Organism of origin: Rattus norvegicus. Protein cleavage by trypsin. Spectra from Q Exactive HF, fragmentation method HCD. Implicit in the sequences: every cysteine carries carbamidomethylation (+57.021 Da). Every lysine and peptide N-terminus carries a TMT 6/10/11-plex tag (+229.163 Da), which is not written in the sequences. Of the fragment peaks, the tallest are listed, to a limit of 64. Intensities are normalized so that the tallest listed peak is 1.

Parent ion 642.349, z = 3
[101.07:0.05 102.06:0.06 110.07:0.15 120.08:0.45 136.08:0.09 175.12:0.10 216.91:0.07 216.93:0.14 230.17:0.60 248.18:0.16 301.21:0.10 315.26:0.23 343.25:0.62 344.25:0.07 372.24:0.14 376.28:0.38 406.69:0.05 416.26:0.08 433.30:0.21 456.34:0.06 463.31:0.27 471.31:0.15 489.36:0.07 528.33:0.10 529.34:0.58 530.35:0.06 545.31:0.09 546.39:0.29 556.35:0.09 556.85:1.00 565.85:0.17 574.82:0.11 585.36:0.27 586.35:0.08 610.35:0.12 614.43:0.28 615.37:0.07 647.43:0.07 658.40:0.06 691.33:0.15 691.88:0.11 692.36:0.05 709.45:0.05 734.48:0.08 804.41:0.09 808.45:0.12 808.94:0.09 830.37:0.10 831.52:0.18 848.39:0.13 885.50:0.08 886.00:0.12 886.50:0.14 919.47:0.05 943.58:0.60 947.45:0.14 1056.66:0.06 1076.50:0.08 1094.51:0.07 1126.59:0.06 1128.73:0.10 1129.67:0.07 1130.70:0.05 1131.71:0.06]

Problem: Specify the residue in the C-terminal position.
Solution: Lysine (K)

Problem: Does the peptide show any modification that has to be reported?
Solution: No, none to report.

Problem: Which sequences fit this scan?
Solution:
  GEEDTSVFPSTGIK | 0.99

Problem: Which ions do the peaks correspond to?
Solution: 376.28 (y1+); 489.36 (y2+); 546.39 (y3+); 647.43 (y4+); 734.48 (y5+); 831.52 (y6+); 416.26 (y6++); 848.39 (b6+); 947.45 (b7+); 1094.51 (b8+); 830.37 (b6-H2O+); 1076.50 (b8-H2O+); 102.06 (imm. E); 120.08 (imm. F); 230.17 (tag ion)

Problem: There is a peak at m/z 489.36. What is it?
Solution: m/z 489.36: y2+, the last 2 residues (IK), charge 1+.